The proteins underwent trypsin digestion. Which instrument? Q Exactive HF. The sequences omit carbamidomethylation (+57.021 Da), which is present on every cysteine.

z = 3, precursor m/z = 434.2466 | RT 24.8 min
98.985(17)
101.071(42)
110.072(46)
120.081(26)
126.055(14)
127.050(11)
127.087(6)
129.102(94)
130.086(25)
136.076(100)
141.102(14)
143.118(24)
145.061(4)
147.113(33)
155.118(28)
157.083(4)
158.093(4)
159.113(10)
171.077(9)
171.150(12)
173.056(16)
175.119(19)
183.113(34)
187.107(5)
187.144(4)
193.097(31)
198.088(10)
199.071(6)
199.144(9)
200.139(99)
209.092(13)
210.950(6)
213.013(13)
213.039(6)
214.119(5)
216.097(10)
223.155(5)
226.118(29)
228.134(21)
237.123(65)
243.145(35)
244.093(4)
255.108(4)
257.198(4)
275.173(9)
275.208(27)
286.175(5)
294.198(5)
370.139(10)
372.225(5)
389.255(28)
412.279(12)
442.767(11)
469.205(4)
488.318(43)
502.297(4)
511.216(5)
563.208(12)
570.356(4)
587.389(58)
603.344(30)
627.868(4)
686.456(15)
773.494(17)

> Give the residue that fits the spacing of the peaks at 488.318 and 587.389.
Measured gap 99.071 versus residue mass 99.068: a match to valine (V).

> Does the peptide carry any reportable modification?
No modifications to list.

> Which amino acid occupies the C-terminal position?
The residue is lysine (K).

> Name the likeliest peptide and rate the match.
NLGDQSVVVNKK
P(correct): 0.99

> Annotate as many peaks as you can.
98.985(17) ?
101.071(42) imm. Q
110.072(46) ?
120.081(26) ?
126.055(14) ?
127.050(11) ?
127.087(6) ?
129.102(94) y1-H2O
130.086(25) y1-NH3
136.076(100) ?
141.102(14) ?
143.118(24) ?
145.061(4) ?
147.113(33) y1
155.118(28) ?
157.083(4) ?
158.093(4) ?
159.113(10) ?
171.077(9) ?
171.150(12) ?
173.056(16) ?
175.119(19) ?
183.113(34) ?
187.107(5) ?
187.144(4) ?
193.097(31) ?
198.088(10) ?
199.071(6) ?
199.144(9) ?
200.139(99) a2
209.092(13) ?
210.950(6) ?
213.013(13) ?
213.039(6) ?
214.119(5) ?
216.097(10) ?
223.155(5) ?
226.118(29) ?
228.134(21) b2
237.123(65) ?
243.145(35) ?
244.093(4) ?
255.108(4) ?
257.198(4) y2-H2O
275.173(9) ?
275.208(27) y2
286.175(5) int SVV
294.198(5) y5(2+)
370.139(10) ?
372.225(5) y3-NH3
389.255(28) y3
412.279(12) ?
442.767(11) y8-NH3(2+)
469.205(4) ?
488.318(43) y4
502.297(4) ?
511.216(5) b5-NH3
563.208(12) ?
570.356(4) y5-NH3
587.389(58) y5
603.344(30) ?
627.868(4) ?
686.456(15) y6
773.494(17) y7

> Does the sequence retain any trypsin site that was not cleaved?
It contains 1, located after K11.